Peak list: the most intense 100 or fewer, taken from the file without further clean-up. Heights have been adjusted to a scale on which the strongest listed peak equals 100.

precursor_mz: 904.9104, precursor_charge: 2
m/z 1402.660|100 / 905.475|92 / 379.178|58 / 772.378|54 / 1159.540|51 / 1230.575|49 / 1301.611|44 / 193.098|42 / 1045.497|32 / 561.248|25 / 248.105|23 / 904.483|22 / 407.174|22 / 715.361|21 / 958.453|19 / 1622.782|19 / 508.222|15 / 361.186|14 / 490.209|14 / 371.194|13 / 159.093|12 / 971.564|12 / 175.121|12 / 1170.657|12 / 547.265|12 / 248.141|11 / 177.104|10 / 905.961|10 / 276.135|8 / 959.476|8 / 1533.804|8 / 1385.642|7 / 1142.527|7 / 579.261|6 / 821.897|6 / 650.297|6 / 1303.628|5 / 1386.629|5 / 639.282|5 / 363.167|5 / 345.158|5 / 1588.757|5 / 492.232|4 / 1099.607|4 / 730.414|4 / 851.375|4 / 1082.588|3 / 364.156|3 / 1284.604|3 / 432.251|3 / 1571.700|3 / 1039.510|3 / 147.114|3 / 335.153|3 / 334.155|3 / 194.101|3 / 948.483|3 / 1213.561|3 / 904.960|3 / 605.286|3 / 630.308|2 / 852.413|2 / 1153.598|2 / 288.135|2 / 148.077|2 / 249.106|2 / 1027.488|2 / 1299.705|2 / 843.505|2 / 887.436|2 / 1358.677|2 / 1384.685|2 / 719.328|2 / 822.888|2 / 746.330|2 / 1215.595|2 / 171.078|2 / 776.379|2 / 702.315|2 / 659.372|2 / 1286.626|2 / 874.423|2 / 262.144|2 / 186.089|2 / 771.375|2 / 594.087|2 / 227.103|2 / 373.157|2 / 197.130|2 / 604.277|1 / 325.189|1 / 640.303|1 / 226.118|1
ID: [Carbamidomethyl]-YWTAANSWGPAWGER (confidence 0.80) / anything else (confidence 0.20)
Observed mass: 1807.806 Da
Labelled peaks: 159.093 [imm. W], 175.121 [y1], 186.089 [int(AN)], 193.098 [a1], 194.101 [a1 iso1], 226.118 [int(GPA)], 288.135 [int(WT)], 361.186 [y3], 379.178 [a2], 407.174 [b2], 490.209 [b3-H2O], 508.222 [b3], 547.265 [y4], 561.248 [b4-H2O], 579.261 [b4], 650.297 [b5], 715.361 [y6], 746.330 [b6-H2O], 772.378 [y7], 851.375 [b7], 958.453 [y8], 1027.488 [y9-H2O], 1045.497 [y9], 1159.540 [y10], 1213.561 [y11-NH3], 1230.575 [y11], 1301.611 [y12], 1385.642 [y13-NH3], 1402.660 [y13], 1571.700 [y14-NH3], 1588.757 [y14]

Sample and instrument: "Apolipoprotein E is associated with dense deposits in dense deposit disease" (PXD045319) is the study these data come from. The sample was prepared from Homo sapiens. Conditions of this sample: material: laser-microdissected glomeruli (FFPE kidney biopsy); clinical group: C3 glomerulonephritis. The digestion used trypsin.